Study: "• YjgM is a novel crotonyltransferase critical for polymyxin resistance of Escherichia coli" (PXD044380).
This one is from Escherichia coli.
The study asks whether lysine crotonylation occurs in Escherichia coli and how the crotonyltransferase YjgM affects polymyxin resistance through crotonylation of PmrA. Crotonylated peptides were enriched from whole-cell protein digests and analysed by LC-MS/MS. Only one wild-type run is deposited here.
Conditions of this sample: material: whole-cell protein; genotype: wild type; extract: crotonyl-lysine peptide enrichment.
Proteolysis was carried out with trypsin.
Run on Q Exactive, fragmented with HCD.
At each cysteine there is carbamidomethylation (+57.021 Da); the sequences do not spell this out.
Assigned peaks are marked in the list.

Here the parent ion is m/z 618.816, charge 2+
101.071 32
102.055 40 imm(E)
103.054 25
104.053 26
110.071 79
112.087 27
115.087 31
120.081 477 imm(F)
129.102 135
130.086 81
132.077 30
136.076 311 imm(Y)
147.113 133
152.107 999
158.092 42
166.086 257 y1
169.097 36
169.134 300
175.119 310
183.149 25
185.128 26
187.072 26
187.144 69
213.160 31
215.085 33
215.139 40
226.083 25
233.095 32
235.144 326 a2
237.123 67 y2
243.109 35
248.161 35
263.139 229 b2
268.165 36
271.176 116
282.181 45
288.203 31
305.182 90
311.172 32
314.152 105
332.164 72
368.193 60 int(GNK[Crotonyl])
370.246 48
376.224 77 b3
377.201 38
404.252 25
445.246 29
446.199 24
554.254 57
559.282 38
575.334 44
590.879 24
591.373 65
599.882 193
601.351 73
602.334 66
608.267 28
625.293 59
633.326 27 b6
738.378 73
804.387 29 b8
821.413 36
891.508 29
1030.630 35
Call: YVLAGEGNK[Crotonyl]AF, 75%
Precursor neutral mass: 1235.617 Da